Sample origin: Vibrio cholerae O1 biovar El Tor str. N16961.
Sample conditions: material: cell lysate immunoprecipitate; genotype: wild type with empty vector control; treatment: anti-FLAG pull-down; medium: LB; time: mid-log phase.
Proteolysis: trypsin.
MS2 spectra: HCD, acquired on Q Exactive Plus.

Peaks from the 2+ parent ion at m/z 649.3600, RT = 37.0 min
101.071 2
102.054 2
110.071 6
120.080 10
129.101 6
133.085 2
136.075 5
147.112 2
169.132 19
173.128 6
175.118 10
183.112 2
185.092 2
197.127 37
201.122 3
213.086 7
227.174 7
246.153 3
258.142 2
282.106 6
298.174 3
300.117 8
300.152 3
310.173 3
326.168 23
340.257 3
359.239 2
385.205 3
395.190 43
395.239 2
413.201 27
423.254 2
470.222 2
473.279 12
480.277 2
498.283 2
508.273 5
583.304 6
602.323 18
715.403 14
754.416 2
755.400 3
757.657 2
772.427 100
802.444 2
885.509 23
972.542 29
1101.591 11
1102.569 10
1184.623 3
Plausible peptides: {"(+26)-LGESLGLENLAR": 0.85}
Calculated mass: 1296.7038 Da
Bonds covered: 10 of 11
Taxon: Vibrio cholerae
Measured neutral mass: 1296.705 Da
Residues whose order the peaks leave open: L1-G2
Interpreted peaks: 175.12: y1; 246.15: y2; 359.24: y3; 473.28: y4; 602.32: y5; 715.40: y6; 772.43: y7; 885.51: y8; 972.54: y9; 1101.59: y10; 197.13: b2; 326.17: b3; 413.20: b4; 583.30: b6; 754.42: y7-H2O; 755.40: y7-NH3; 395.19: b4-H2O; 508.27: b5-H2O; 169.13: a2; 298.17: a3; 385.21: a4; 173.13: SL-CO internal; 183.11: SL-H2O internal; 201.12: SL internal; 258.14: SLG internal; 300.15: GLE internal; 102.05: immonium E